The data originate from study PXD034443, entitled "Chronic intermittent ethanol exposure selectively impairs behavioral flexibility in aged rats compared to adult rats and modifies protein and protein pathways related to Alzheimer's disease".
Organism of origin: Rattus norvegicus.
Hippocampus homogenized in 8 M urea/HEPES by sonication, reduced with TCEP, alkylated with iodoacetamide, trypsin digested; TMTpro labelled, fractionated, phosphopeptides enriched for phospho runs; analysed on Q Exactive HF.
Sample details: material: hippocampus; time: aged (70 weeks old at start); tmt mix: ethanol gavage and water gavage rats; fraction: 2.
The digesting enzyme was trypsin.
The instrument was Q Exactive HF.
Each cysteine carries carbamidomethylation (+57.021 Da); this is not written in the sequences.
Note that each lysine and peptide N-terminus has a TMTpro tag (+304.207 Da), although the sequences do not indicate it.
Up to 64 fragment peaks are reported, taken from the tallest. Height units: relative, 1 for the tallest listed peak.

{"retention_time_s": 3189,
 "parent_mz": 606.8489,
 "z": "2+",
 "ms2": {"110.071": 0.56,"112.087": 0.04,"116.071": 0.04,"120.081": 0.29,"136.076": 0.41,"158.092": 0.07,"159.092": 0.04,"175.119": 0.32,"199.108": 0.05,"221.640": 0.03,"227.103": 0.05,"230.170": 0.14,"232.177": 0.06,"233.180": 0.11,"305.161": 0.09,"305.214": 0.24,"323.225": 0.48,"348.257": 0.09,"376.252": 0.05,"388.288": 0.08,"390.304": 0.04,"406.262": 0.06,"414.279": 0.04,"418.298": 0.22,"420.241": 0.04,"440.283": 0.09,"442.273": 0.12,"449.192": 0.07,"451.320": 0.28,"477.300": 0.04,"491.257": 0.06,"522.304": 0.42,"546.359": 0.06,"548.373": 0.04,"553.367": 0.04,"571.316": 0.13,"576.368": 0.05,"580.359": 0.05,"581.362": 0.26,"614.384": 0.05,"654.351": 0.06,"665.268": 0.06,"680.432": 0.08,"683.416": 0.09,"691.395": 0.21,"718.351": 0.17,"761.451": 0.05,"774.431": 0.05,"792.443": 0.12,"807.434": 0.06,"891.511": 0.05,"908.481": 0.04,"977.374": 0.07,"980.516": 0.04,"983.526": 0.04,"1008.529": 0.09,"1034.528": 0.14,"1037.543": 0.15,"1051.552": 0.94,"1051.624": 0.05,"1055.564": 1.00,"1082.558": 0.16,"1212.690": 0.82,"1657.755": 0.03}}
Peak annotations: 175.119 = y1 | 522.304 = y4 | 807.434 = y7 | 406.262 = b1 | 477.300 = b2 | 576.368 = b3 | 691.395 = b4 | 792.443 = b5 | 891.511 = b6 | 158.092 = y1-NH3 | 305.161 = y2-NH3 | 774.431 = b5-H2O | 548.373 = a3 | 1212.690 = precursor | 112.087 = Imm-R-NH3 | 120.081 = Imm-F | 305.214 = tag ion
Putative peptide: TAVDTVFR - very strong, 99%
Modifications: only the fixed ones
Formula: C48[13C]7H90N12[15N]2O16
Monoisotopic mass: 1211.6835 Da
Precursor error: -0.2 ppm
Explained intensity: 30%
Bonds covered: 7 of 7
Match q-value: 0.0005
Measured neutral mass: 1211.683 Da
Stretches of unproven order: none